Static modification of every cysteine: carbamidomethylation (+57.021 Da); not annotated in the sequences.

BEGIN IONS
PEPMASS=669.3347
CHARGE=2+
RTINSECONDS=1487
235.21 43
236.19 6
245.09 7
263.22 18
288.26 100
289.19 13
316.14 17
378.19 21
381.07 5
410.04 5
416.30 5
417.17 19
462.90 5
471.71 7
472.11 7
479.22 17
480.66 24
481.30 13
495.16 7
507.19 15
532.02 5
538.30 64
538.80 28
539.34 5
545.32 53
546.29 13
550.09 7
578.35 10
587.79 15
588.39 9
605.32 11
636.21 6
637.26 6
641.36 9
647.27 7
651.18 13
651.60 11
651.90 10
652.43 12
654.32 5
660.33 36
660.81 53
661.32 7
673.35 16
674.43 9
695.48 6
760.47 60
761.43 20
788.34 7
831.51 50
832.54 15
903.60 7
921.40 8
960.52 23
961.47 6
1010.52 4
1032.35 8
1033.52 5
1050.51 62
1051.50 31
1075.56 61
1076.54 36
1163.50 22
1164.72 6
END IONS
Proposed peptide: YVDEASKQEIR [99%]
Precursor mass error: -5.6 ppm
Intensity explained: 74%
Backbone bonds with an ion: 10 of 10
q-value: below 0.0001
Protein match: 40S ribosomal protein S16 (AB1Y20_002025, A0AB34J7Y0)
Position in protein: 93-103
Protein's organism: Prymnesium parvum
Precursor neutral mass: 1336.655 Da
Order not shown by the fragments: none
Peak identities:
288.26  y2
538.30  y9²⁺
1050.51  b9
1075.56  y9
760.47  y6
545.32  y4
660.81  p-H2O²⁺
831.51  y7
235.21  a2
1076.54  y9 13C
1051.50  b9 13C
960.52  y8
1163.50  b10
378.19  b3
761.43  y6 13C
417.17  y3
263.22  b2
479.22  a4
673.35  y5
832.54  y7 13C
507.19  b4
587.79  y10²⁺
546.29  y4 13C
578.35  b5
674.43  y5 13C
921.40  b8
1032.35  b9-H2O
245.09  b2-H2O
647.27  b6-H2O
961.47  y8 13C
637.26  a6
416.30  y7²⁺

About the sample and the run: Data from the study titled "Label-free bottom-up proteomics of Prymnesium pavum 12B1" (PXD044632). Sample: Prymnesium parvum. Recorded for this sample: strain: 12B1; material: lyophilized cell pellet; extract: tryptic peptides (urea/SDS lysate). The enzyme used for digestion was trypsin. Instrument: Orbitrap Fusion, CID. Fragment masses are of low resolution, good to about 0.5 m/z.